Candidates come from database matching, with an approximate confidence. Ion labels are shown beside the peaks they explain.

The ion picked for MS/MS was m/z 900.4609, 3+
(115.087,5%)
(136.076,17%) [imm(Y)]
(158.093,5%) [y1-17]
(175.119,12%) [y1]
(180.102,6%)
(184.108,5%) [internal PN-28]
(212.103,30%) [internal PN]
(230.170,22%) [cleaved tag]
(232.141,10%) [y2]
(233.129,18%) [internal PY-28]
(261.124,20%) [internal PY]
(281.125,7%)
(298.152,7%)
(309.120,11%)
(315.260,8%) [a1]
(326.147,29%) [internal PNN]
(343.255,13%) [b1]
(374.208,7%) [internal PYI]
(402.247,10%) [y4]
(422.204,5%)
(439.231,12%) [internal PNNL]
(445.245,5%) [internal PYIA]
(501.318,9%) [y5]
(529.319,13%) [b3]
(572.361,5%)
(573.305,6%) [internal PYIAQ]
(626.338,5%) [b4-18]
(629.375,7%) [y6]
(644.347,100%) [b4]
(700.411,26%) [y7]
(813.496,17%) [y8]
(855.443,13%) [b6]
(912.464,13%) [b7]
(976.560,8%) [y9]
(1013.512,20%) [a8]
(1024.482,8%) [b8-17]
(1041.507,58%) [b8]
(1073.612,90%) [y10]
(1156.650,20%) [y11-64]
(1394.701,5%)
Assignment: (tmt)-IGEDPNGEPNNLM(ox)PYIAQVAVGR (99%)
PTMs: a TMT 6/10/11-plex tag on the N-terminus and oxidation on M13 | Mass error: +0.8 ppm | Share of listed intensity explained: 93% | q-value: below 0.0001 | From protein: UDP-glucose 4-epimerase (Gale, Q9W0P5) | Position in protein: 198-220 | Precursor neutral mass: 2698.361 Da | Order not fixed by the main ion series: G2-E3, P5-N6, P9-M13, A20-V21

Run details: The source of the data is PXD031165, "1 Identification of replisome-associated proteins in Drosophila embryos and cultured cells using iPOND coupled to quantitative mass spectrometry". The sample analysed here came from Drosophila melanogaster. Proteolytic enzyme: trypsin. Dissociation method: HCD.